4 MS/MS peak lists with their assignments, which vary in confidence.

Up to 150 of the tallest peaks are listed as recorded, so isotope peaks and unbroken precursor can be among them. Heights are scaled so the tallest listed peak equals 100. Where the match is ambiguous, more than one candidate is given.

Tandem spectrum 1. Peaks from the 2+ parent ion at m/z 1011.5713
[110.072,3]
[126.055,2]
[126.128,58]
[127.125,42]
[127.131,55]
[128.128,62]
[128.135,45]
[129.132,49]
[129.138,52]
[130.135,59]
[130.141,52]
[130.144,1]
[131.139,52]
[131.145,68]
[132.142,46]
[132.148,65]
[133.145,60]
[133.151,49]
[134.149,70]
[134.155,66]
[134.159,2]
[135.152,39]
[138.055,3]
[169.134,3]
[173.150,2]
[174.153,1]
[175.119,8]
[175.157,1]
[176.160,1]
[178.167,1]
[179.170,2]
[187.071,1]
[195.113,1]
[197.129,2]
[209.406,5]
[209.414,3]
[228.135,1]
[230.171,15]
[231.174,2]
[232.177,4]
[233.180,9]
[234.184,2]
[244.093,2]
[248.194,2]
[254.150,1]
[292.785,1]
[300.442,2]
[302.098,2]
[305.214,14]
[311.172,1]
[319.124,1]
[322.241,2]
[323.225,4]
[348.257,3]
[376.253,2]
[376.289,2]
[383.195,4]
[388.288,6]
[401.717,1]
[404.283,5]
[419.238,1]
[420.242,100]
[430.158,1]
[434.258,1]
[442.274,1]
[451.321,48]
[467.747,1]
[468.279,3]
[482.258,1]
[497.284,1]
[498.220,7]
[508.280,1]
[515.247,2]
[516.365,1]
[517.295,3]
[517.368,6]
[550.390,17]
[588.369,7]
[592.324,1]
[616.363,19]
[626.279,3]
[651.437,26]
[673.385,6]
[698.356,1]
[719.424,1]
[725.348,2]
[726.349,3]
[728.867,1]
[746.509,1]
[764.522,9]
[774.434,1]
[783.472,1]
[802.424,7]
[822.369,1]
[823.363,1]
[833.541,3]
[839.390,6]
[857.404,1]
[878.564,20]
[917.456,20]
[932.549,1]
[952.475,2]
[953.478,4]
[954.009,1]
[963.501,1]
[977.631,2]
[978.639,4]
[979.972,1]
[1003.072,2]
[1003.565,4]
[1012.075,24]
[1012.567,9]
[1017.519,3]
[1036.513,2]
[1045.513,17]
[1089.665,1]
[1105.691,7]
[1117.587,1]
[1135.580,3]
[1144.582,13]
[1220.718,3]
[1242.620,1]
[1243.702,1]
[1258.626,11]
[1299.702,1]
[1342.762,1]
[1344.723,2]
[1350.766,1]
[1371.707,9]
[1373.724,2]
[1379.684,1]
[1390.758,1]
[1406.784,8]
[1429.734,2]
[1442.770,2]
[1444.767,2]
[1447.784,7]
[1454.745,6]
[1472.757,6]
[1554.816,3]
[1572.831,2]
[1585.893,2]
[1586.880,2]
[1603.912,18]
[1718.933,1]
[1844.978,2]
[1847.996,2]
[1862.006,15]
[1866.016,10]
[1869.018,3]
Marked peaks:
451.321,y1 +K[TMTpro]
550.390,y2 +V
651.437,y3 +T
764.522,y4 +L
878.564,y5 +N
977.631,y6 +V
1105.691,y7 +Q
1220.718,y8 +D
1406.784,y10 +GE
420.242,b1 +[TMTpro]-N[Deamidated]
517.295,b2 +P
616.363,b3 +V
673.385,b4 +G
802.424,b5 +E
917.456,b6 +D
1045.513,b7 +Q
1144.582,b8 +V
1258.626,b9 +N
1371.707,b10 +L
1472.757,b11 +T
746.509,y4-18
1454.745,b11-18
588.369,a3
774.434,a5
1017.519,a7
1444.767,a11
169.134,int PV-28
187.071,int GE
197.129,int PV
228.135,int QV
244.093,int DQ
254.150,int PVG
302.098,int GED
383.195,int PVGE
430.158,int GEDQ
498.220,int PVGED
626.279,int PVGEDQ
305.214,intact tag
126.128,tag reporter
127.125,tag reporter
127.131,tag reporter
128.128,tag reporter
128.135,tag reporter
129.132,tag reporter
129.138,tag reporter
130.135,tag reporter
130.141,tag reporter
130.144,tag reporter
131.139,tag reporter
131.145,tag reporter
132.142,tag reporter
132.148,tag reporter
133.145,tag reporter
133.151,tag reporter
134.149,tag reporter
134.155,tag reporter
134.159,tag reporter
135.152,tag reporter
Candidates:
  [TMTpro]-N[Deamidated]PVGEDQVNLTVK[TMTpro] - 99%
Cleavages seen: 12 of 12
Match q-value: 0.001

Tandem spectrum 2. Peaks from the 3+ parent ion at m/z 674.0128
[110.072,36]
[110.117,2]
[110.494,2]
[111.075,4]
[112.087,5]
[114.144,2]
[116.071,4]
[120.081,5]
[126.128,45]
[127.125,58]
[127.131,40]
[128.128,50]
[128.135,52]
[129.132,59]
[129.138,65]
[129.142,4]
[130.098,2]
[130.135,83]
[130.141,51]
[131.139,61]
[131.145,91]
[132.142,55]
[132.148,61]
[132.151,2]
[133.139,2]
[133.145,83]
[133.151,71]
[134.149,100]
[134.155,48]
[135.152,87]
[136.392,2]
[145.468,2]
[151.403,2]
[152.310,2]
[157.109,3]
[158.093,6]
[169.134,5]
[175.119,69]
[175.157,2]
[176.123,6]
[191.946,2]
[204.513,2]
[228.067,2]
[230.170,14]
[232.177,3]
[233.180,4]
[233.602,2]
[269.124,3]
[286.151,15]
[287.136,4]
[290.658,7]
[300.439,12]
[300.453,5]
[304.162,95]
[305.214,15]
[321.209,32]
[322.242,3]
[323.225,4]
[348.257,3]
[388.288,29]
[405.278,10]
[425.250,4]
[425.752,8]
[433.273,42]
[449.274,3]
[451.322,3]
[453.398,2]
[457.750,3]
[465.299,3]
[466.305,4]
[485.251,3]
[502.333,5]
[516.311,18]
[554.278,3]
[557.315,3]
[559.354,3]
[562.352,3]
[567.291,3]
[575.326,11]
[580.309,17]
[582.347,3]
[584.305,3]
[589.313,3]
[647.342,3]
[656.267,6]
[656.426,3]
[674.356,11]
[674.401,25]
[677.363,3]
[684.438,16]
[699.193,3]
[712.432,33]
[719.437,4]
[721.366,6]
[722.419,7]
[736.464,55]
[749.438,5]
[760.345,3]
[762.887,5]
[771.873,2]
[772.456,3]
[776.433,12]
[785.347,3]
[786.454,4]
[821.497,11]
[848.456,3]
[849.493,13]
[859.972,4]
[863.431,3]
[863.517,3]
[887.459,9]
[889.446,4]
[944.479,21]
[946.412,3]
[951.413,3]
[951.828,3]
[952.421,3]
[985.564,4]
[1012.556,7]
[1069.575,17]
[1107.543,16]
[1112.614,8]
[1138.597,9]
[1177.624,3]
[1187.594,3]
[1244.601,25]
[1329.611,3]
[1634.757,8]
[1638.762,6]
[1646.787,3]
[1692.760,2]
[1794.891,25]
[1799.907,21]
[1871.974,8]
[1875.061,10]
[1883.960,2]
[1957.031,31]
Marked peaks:
175.119,y1 +R
304.162,y2 +E
736.464,y3 +K[+304.2071]
887.459,y4 +C[+47.9847]
944.479,y5 +G
1107.543,y6 +Y
554.278,y6(2+)
1244.601,y7 +H
433.273,b1 +[+304.2071]-Q
580.309,b2 +M[+15.9949]
677.363,b3 +P
776.433,b4 +V
567.291,b7(2+) +HYG
157.109,y1-18
158.093,y1-17
286.151,y2-18
287.136,y2-17
719.437,y3-17
516.311,b2-64
712.432,b4-64
849.493,b5-64
1012.556,b6-64
1069.575,b7-64
405.278,a1
562.352,int K[+304.2071]E
584.305,int C[+47.9847]K[+304.2071]
110.072,immonium H
112.087,immonium R-17
305.214,intact tag
126.128,tag reporter
127.125,tag reporter
127.131,tag reporter
128.128,tag reporter
128.135,tag reporter
129.132,tag reporter
129.138,tag reporter
129.142,tag reporter
130.135,tag reporter
130.141,tag reporter
131.139,tag reporter
131.145,tag reporter
132.142,tag reporter
132.148,tag reporter
132.151,tag reporter
133.139,tag reporter
133.145,tag reporter
133.151,tag reporter
134.149,tag reporter
134.155,tag reporter
135.152,tag reporter
111.075,immonium H iso1
176.123,y1 iso1
Candidates:
  [+304.2071]-QM[+15.9949]PVHYGC[+47.9847]K[+304.2071]ER - 40%

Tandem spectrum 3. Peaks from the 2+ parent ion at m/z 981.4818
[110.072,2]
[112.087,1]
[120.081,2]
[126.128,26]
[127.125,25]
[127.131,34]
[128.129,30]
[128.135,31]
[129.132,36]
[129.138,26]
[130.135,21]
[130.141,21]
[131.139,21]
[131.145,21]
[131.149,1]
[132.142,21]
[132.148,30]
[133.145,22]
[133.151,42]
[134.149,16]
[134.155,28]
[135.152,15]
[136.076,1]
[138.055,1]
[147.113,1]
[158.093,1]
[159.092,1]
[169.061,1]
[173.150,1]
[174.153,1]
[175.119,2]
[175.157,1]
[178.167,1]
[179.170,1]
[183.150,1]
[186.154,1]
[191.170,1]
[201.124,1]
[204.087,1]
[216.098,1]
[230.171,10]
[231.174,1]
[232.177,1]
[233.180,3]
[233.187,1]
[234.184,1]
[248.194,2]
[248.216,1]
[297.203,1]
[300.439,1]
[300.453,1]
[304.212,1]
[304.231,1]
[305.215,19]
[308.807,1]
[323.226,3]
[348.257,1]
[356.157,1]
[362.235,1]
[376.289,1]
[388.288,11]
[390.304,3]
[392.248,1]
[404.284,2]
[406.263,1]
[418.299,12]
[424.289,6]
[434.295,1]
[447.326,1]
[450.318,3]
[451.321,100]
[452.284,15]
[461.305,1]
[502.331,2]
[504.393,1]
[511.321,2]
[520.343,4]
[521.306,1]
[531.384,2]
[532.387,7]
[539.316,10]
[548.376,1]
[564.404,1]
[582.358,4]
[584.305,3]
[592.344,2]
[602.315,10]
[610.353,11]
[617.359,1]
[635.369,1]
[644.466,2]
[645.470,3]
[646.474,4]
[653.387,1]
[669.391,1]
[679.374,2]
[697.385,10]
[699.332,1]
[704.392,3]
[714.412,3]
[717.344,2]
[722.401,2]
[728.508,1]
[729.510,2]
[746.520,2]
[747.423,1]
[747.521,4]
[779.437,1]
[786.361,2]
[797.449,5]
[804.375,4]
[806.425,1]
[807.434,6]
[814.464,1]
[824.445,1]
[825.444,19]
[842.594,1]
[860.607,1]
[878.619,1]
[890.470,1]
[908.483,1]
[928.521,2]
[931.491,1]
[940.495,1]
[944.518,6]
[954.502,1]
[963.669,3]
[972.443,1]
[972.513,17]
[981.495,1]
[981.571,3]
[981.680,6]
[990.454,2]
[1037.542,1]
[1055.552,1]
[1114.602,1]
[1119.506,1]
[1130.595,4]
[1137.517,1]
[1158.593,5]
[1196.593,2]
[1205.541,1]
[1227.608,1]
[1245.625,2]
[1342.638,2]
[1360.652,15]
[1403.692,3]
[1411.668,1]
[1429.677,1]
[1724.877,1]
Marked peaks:
451.321,y1 +K[+304.2071]
602.315,y2 +C[+47.9847]
717.344,y3 +D
804.375,y4 +S
990.454,y5 +W
1137.517,y6 +F
452.284,b1 +[+304.2071]-F
539.316,b2 +S
610.353,b3 +A
697.385,b4 +S
825.444,b5 +Q
972.513,b6 +F
1158.593,b7 +W
1245.625,b8 +S
1360.652,b9 +D
434.295,y1-17
584.305,y2-18
699.332,y3-18
786.361,y4-18
972.443,y5-18
1119.506,y6-18
521.306,b2-18
592.344,b3-18
679.374,b4-18
807.434,b5-18
954.502,b6-18
1227.608,b8-18
1342.638,b9-18
424.289,a1
511.321,a2
582.358,a3
669.391,a4
797.449,a5
944.518,a6
1130.595,a7
216.098,int SQ
120.081,immonium F
159.092,immonium W
305.215,intact tag
126.128,tag reporter
127.125,tag reporter
127.131,tag reporter
128.129,tag reporter
128.135,tag reporter
129.132,tag reporter
129.138,tag reporter
130.135,tag reporter
130.141,tag reporter
131.139,tag reporter
131.145,tag reporter
131.149,tag reporter
132.142,tag reporter
132.148,tag reporter
133.145,tag reporter
133.151,tag reporter
134.149,tag reporter
134.155,tag reporter
135.152,tag reporter
Candidates:
  [+304.2071]-FSASQFWSDC[+47.9847]K[+304.2071] - 40%

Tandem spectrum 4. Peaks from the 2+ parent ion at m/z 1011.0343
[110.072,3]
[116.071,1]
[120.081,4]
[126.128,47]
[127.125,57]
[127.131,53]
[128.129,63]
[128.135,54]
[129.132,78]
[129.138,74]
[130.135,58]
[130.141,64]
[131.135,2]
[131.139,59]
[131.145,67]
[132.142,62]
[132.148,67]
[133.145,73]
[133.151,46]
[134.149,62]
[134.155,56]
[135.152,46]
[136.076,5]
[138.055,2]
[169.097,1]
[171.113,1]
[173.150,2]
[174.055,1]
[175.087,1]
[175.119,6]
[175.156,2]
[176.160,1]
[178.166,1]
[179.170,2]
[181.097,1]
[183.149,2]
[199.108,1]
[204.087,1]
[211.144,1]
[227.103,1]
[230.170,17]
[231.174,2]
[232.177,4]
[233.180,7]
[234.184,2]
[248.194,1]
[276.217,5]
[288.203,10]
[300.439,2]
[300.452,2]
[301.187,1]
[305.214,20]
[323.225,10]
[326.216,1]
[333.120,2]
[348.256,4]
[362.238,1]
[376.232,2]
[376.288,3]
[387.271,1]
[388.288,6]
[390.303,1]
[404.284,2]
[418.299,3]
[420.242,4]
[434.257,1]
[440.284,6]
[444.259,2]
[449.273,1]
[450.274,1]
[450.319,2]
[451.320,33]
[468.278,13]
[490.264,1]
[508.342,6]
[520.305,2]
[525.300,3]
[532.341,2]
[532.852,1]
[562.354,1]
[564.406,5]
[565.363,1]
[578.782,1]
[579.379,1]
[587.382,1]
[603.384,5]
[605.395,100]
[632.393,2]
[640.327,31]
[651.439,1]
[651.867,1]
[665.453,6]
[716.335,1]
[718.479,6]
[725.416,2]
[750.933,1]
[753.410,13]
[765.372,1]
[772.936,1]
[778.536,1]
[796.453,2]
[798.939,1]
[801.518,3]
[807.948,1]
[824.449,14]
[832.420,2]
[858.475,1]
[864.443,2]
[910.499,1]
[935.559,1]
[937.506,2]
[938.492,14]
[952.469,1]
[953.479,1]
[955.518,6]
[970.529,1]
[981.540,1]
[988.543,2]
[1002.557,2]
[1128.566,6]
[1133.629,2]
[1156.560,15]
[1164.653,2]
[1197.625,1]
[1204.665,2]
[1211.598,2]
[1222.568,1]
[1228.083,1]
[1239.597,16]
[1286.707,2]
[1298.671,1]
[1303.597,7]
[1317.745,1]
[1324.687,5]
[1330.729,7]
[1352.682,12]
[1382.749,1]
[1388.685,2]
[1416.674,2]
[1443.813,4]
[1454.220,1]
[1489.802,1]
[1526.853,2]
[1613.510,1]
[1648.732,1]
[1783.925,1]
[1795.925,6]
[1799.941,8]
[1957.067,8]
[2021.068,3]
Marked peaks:
451.320,y1 +K[TMTpro]
508.342,y2 +G
605.395,y3 +P
718.479,y4 +I
1197.625,y7 +NW[Dioxidation]M[Oxidation]
468.278,b1 +[TMTpro]-Y
525.300,b2 +G
640.327,b3 +D
753.410,b4 +L
824.449,b5 +A
938.492,b6 +N
1156.560,b7 +W[Dioxidation]
1303.597,b8 +M[Oxidation]
1416.674,b9 +I
587.382,y3-18
801.518,y5-64
1133.629,y7-64
1204.665,y8-64
1317.745,y9-64
1489.802,y11-64
1239.597,b8-64
1352.682,b9-64
440.284,a1
725.416,a4
796.453,a5
910.499,a6
1128.566,a7
1388.685,a9
2021.068,precursor
183.149,int IP-28
211.144,int IP
333.120,int NW[Dioxidation]
136.076,immonium Y
305.214,intact tag
126.128,tag reporter
127.125,tag reporter
127.131,tag reporter
128.129,tag reporter
128.135,tag reporter
129.132,tag reporter
129.138,tag reporter
130.135,tag reporter
130.141,tag reporter
131.135,tag reporter
131.139,tag reporter
131.145,tag reporter
132.142,tag reporter
132.148,tag reporter
133.145,tag reporter
133.151,tag reporter
134.149,tag reporter
134.155,tag reporter
135.152,tag reporter
Candidates:
  [TMTpro]-YGDLANW[Dioxidation]M[Oxidation]IPGK[TMTpro] - 90%
Cleavages seen: 11 of 11
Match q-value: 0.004

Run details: Sample: Homo sapiens. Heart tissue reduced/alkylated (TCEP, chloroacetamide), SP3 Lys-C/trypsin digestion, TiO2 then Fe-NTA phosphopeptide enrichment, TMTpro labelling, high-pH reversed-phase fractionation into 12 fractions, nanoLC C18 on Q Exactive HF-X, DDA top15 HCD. Cleavage enzyme: trypsin. The mass spectrometer used for acquisition was Q Exactive HF-X. Fragment peaks have been charge-reduced to 1+ wherever their charge could be determined.